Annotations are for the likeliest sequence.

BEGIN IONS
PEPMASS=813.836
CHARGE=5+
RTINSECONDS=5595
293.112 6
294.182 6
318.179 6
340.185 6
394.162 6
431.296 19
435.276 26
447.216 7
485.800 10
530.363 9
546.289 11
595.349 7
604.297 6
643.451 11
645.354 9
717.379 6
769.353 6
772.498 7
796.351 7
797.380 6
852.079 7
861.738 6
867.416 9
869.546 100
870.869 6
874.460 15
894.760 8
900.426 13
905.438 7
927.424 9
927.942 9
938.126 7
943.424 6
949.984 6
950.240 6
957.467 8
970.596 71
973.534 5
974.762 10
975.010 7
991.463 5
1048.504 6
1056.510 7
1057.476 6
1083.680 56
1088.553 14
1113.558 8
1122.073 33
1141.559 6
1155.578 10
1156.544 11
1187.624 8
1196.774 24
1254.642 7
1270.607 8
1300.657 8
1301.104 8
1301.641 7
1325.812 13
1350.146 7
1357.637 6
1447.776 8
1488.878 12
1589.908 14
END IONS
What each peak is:
m/z 431.296: y4+
m/z 530.363: y5+ +V
m/z 643.451: y6+ +L
m/z 772.498: y7+ +E
m/z 869.546: y8+ +P
m/z 435.276: y8++
m/z 970.596: y9+ +T
m/z 485.800: y9++
m/z 1083.680: y10+ +I
m/z 1196.774: y11+ +I
m/z 1325.812: y12+ +E
m/z 1488.878: y13+ +Y
m/z 1589.908: y14+ +T
m/z 1156.544: b12+
m/z 1141.559: b32+++
m/z 293.112: YE internal
m/z 318.179: GFL internal
m/z 340.185: PEL internal
m/z 394.162: TYE internal
m/z 595.349: PELVGV internal
m/z 604.297: PLTYE internal
m/z 717.379: PLTYEI internal
Proposed sequence: AVVGGNAFSHESGIHQDGFLKNPLTYEIITPELVGVKK [very likely, 90%]
Modified residues: none | Molecular formula: C185H290N48O55 | Monoisotopic mass: 4064.1371 Da | Cleavages seen: 12 of 37 | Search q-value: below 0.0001 | Precursor neutral mass: 4064.144 Da | Stretches of unproven order: A1-S12, G13-L24, G35-K38

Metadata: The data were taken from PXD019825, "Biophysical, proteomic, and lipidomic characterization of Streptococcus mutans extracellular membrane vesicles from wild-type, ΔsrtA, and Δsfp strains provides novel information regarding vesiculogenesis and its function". Organism: Streptococcus mutans serotype C. Experimental condition: material: cytoplasmic membrane; medium: Terleckyj defined medium; genotype: wild type. Protease used: trypsin. Spectra were acquired on Q Exactive HF.